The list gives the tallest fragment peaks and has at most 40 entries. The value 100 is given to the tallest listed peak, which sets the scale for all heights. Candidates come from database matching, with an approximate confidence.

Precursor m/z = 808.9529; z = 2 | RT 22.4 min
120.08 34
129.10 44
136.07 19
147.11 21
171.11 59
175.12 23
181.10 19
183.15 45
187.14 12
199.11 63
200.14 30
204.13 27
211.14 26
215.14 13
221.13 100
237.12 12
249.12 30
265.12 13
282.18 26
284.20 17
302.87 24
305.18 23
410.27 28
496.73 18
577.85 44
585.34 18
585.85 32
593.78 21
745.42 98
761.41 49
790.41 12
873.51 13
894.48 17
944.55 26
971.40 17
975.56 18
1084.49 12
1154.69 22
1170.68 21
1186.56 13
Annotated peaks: 221.13 [a2], 745.42 [y7], 129.10 [y1-18], 577.85 [y11^2], 120.08 [F immonium], 249.12 [b2], 410.27 [int(PIAK)], 204.13 [y2], 944.55 [y9], 282.18 [int(PIA)], 305.18 [y3], 1154.69 [y11], 147.11 [y1], 873.51 [y8]
Top candidate: TFP[+15.9949]TPIAKPPVFTGK [0.40]; alternatively TFPTP[+15.9949]IAKPPVFTGK [0.35]
The site of the modification is ambiguous.
Observed mass: 1615.891 Da

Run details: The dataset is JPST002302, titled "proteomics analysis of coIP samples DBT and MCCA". Origin (species): Mus musculus. Sample conditions: treatment: anti-DBT antibody pull-down. Proteins were proteolysed with trypsin. These are HCD spectra acquired on Q Exactive.